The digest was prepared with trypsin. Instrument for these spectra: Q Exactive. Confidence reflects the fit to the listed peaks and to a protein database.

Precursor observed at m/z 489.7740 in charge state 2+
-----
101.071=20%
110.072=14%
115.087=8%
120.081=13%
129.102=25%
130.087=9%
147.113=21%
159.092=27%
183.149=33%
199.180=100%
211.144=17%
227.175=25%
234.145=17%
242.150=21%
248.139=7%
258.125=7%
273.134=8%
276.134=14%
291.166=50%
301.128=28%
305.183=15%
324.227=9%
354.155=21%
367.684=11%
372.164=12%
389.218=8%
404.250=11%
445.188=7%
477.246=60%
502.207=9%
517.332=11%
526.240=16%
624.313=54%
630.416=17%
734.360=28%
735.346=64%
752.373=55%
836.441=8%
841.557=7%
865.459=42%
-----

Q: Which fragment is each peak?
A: 147.113 is y1, 234.145 is y2, 291.166 is y3, 477.246 is y4, 624.313 is y5, 752.373 is y6, 865.459 is y7, 227.175 is b2, 129.102 is y1-H2O, 130.087 is y1-NH3, 734.360 is y6-H2O, 735.346 is y6-NH3, 367.684 is y6-H2O++, 199.180 is a2, 242.150 is int LQ, 248.139 is int QF-CO, 276.134 is int QF, 389.218 is int LQF, 101.071 is Q immonium, 120.081 is F immonium, 159.092 is W immonium

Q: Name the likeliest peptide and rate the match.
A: ILQFWGSK (firm)

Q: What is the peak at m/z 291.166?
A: It is y3 at m/z 291.166: the last 3 residues (GSK), charge 1+.